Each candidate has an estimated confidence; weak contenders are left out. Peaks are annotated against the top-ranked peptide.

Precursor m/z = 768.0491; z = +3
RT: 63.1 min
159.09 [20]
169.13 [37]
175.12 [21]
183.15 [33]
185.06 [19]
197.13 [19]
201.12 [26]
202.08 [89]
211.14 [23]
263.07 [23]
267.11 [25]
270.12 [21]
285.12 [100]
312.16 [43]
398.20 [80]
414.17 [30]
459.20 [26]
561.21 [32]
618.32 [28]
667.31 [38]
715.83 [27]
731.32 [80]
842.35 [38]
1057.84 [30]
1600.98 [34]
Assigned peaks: b3-H2O (285.12); b2 (202.08); y7 (731.32); b4-H2O (398.20); internal PVD (312.16); y7-CH4SO (667.31); y8-NH3 (842.35); internal PV-CO (169.13); internal PL-CO (183.15); y5 (561.21); y4 (414.17); y13++ (715.83); internal PL (211.14); internal DM(+15.99) (263.07); y2 (270.12); b2-NH3 (185.06); internal PV (197.13)
Top hit: NSTIVFPLPVDM(+15.99)LQGIM(+15.99)GSNH
Assignment confidence: 90%
Modified residues: oxidation on M12 and oxidation on M17 | Formula: C100H160N26O32S2 | Theoretical neutral mass: 2301.1133 Da | Share of listed intensity explained: 78% | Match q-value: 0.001 | Protein match: Stomatin (Stom, P54116) | Position in protein: 264-284 | Residues the ladder does not order: N1-S2, T3-L8, P9-Q14, G15-I16, G18-S19, N20-H21

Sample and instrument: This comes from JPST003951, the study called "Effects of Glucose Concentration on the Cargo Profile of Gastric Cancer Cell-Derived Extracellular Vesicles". The sample comes from Mus musculus. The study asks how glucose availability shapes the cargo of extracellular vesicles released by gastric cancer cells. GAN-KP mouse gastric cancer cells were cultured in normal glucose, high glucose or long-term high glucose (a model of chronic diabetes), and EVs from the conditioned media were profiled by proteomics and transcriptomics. Experimental condition: strain: GAN-KP gastric cancer cells; material: extracellular vesicles from conditioned medium. Protease: trypsin. Spectrometer: Q Exactive.